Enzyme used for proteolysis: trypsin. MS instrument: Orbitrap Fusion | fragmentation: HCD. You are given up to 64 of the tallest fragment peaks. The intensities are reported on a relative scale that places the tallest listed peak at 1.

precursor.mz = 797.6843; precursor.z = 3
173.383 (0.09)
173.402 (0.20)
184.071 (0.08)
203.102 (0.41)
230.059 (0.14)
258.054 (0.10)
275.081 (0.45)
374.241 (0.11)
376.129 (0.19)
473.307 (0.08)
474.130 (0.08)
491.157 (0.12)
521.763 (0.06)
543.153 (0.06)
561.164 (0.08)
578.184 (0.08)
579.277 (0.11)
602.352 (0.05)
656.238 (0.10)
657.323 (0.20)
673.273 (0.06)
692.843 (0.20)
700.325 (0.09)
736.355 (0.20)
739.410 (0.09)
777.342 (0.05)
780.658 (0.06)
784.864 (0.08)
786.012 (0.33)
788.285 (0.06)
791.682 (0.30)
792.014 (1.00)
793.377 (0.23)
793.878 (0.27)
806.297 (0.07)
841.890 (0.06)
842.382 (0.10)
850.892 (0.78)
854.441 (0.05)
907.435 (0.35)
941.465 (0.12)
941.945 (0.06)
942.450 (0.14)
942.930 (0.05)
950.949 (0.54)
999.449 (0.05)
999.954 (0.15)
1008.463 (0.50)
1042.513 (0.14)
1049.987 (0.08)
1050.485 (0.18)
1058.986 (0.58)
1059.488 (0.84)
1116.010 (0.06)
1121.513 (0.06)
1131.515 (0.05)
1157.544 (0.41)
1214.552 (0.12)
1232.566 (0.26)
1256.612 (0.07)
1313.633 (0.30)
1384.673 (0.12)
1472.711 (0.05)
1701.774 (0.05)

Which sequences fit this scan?
C(cam)NTDSIDNSAGVDTSDHEVNIK
Confidence: very high, 99%

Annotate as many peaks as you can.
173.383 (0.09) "unknown"
173.402 (0.20) "unknown"
184.071 (0.08) "unknown"
203.102 (0.41) "unknown"
230.059 (0.14) "unknown"
258.054 (0.10) "b2-NH3"
275.081 (0.45) "b2"
374.241 (0.11) "y3"
376.129 (0.19) "b3"
473.307 (0.08) "y4"
474.130 (0.08) "b4-NH3"
491.157 (0.12) "b4"
521.763 (0.06) "y9++"
543.153 (0.06) "unknown"
561.164 (0.08) "b5-NH3"
578.184 (0.08) "b5"
579.277 (0.11) "y10++"
602.352 (0.05) "y5"
656.238 (0.10) "unknown"
657.323 (0.20) "y12++"
673.273 (0.06) "unknown"
692.843 (0.20) "y13++"
700.325 (0.09) "unknown"
736.355 (0.20) "y14++"
739.410 (0.09) "y6"
777.342 (0.05) "unknown"
780.658 (0.06) "unknown"
784.864 (0.08) "y15-NH3++"
786.012 (0.33) "unknown"
788.285 (0.06) "b7-H2O"
791.682 (0.30) "parent-H2O+++"
792.014 (1.00) "parent-NH3+++"
793.377 (0.23) "y15++"
793.878 (0.27) "y15++ 13C"
806.297 (0.07) "b7"
841.890 (0.06) "y16-H2O++"
842.382 (0.10) "y16-NH3++"
850.892 (0.78) "y16++"
854.441 (0.05) "y7"
907.435 (0.35) "y17++"
941.465 (0.12) "y8"
941.945 (0.06) "y18-H2O++"
942.450 (0.14) "unknown"
942.930 (0.05) "unknown"
950.949 (0.54) "y18++"
999.449 (0.05) "y19-H2O++"
999.954 (0.15) "y19-NH3++"
1008.463 (0.50) "y19++"
1042.513 (0.14) "y9"
1049.987 (0.08) "y20-H2O++"
1050.485 (0.18) "y20-H2O++ 13C"
1058.986 (0.58) "y20++"
1059.488 (0.84) "y20++ 13C"
1116.010 (0.06) "y21++"
1121.513 (0.06) "unknown"
1131.515 (0.05) "unknown"
1157.544 (0.41) "y10"
1214.552 (0.12) "unknown"
1232.566 (0.26) "unknown"
1256.612 (0.07) "y11"
1313.633 (0.30) "y12"
1384.673 (0.12) "y13"
1472.711 (0.05) "unknown"
1701.774 (0.05) "unknown"

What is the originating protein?
NAD-specific glutamate dehydrogenase (gdhB, A0A0D8FYP6), residues 1131 to 1152.

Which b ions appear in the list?
b2, b3, b4, b5 and b7.